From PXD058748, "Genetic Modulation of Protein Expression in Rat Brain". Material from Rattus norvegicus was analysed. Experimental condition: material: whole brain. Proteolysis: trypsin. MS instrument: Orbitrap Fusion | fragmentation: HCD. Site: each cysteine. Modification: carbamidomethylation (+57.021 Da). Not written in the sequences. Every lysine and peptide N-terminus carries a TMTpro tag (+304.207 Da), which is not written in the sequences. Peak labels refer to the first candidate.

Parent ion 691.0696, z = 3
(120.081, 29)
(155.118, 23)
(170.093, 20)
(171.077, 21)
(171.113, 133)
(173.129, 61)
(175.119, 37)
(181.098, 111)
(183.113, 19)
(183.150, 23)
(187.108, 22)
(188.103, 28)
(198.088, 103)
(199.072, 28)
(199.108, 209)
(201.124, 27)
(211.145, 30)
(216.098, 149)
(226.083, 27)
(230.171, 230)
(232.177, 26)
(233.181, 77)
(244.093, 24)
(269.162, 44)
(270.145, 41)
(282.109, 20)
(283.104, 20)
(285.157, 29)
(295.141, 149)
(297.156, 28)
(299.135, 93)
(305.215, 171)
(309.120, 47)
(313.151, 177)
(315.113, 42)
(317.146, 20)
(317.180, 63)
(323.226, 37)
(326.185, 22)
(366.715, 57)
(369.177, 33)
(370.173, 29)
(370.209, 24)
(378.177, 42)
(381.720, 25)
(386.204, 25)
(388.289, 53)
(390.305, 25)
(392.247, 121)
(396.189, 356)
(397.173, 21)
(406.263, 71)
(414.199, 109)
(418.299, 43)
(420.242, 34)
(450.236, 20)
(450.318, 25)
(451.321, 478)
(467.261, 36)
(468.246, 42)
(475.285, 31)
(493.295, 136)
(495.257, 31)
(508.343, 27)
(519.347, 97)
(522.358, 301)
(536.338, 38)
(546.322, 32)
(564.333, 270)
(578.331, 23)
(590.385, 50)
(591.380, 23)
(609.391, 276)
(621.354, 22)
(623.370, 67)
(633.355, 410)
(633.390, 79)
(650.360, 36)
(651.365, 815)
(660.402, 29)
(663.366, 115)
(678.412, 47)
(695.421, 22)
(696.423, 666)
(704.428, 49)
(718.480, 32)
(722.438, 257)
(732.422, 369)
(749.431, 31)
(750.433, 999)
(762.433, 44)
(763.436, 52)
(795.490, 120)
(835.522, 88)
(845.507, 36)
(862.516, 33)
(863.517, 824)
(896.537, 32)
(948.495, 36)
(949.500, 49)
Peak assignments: 451.321 = y1, 522.358 = y2, 609.391 = y3, 696.423 = y4, 795.490 = y5, 896.537 = y6, 392.247 = b1, 493.295 = b2, 564.333 = b3, 651.365 = b4, 750.433 = b5, 863.517 = b6, 591.380 = y3-H2O, 678.412 = y4-H2O, 475.285 = b2-H2O, 546.322 = b3-H2O, 633.355 = b4-H2O, 732.422 = b5-H2O, 845.507 = b6-H2O, 536.338 = a3, 623.370 = a4, 722.438 = a5, 835.522 = a6, 171.113 = int PT-CO, 173.129 = int TV-CO, 181.098 = int PT-H2O, 183.113 = int TV-H2O, 183.150 = int LP-CO, 187.108 = int SV, 188.103 = int TN-CO, 198.088 = int TN-H2O, 199.108 = int PT, 201.124 = int TV, 211.145 = int LP, 216.098 = int TN, 295.141 = int PTN-H2O, 299.135 = int TNT-H2O, 313.151 = int PTN, 317.146 = int TNT, 414.199 = int PTNT, 305.215 = tag ion
Putative peptide: STASVLPTNTVSSAK [confident, 99%]
Molecular formula: C77[13C]14H157N19[15N]4O30
Theoretical neutral mass: 2070.1818 Da
Precursor error: +2.5 ppm
Intensity explained: 75%
Bond coverage: 12 of 14
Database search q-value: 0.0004
Source protein: Myocardin related transcription factor B (Mrtfb, A0A8I6GJE3)
Location: 288-302
Observed mass: 2070.187 Da
Order not shown by the fragments: P7-N9